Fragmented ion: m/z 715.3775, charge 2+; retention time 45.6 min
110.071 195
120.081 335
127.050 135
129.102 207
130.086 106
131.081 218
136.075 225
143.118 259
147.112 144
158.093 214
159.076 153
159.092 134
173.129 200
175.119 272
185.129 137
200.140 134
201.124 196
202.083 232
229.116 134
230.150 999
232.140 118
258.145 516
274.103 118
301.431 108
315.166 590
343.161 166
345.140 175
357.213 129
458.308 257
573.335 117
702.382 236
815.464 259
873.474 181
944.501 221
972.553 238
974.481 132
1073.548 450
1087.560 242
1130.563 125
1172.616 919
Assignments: 131.081 a1+, 158.093 y1-NH3+, 159.076 b1+, 175.119 y1+, 201.124 int(VE-CO), 229.116 int(VE), 230.150 a2+, 258.145 b2+, 357.213 b3+, 458.308 y4+, 573.335 y5+, 702.382 y6+, 815.464 y7+, 944.501 y8+, 1073.548 y9+, 1172.616 y10+
Candidate peptides:
- (+57.02)-TVVEEIEDLVAR (confidence 80%)
Precursor neutral mass: 1428.740 Da

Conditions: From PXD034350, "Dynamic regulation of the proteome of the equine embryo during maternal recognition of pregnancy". Source organism: Equus caballus. The study examines how the proteome and transcriptome of the equine embryo change during maternal recognition of pregnancy. Embryos were collected by uterine flushing from mares on days 10 to 13 after ovulation, and proteins were compared mainly between small (≤5 mm) and large (≥7 mm) embryos. Peptides were produced with trypsin as the protease. Tandem mass spectra were obtained on Q Exactive HF by means of HCD fragmentation.